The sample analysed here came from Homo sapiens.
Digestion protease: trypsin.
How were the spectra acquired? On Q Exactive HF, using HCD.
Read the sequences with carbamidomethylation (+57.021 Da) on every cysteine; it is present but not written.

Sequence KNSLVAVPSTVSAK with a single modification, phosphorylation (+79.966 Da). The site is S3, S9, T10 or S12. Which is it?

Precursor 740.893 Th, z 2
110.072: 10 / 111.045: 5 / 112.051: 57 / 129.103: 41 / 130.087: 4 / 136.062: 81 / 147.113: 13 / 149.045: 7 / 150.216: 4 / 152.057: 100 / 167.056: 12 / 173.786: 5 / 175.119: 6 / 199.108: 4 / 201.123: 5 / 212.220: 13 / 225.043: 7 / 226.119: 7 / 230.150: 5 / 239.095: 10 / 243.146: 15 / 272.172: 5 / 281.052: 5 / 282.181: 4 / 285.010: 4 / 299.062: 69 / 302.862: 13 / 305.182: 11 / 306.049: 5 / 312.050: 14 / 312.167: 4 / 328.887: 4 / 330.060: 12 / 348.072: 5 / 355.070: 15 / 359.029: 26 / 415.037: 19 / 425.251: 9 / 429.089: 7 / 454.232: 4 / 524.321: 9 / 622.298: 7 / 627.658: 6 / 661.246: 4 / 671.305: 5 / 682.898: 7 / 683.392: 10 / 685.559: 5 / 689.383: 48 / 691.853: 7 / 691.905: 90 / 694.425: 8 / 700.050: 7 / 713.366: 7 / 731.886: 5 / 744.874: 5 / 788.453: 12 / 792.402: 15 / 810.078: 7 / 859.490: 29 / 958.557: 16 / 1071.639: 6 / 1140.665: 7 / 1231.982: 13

It is on S3, making the peptide KNS(+79.97)LVAVPSTVSAK. It is S3, and not S9, that fits y7 at 689.383, y9 at 859.490 and y10 at 958.557. Placement on S3 fits y7 at 689.383, y9 at 859.490 and y10 at 958.557; placement on T10 does not. Agreement with y7 at 689.383, y9 at 859.490 and y10 at 958.557 is found for S3 but not for S12.

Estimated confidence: 0.99
Identified fragments: 147.113 -> y1, 305.182 -> y3, 689.383 -> y7, 788.453 -> y8, 859.490 -> y9, 958.557 -> y10, 1071.639 -> y11, 243.146 -> b2, 622.298 -> b5, 792.402 -> b7, 129.103 -> y1-H2O, 130.087 -> y1-NH3, 201.123 -> y2-NH3, 1140.665 -> y12-H3PO4, 226.119 -> b2-NH3, 312.167 -> b3-H3PO4, 425.251 -> b4-H3PO4, 524.321 -> b5-H3PO4, 694.425 -> b7-H3PO4, 691.905 -> parent-H3PO4^2, 731.886 -> parent-H2O^2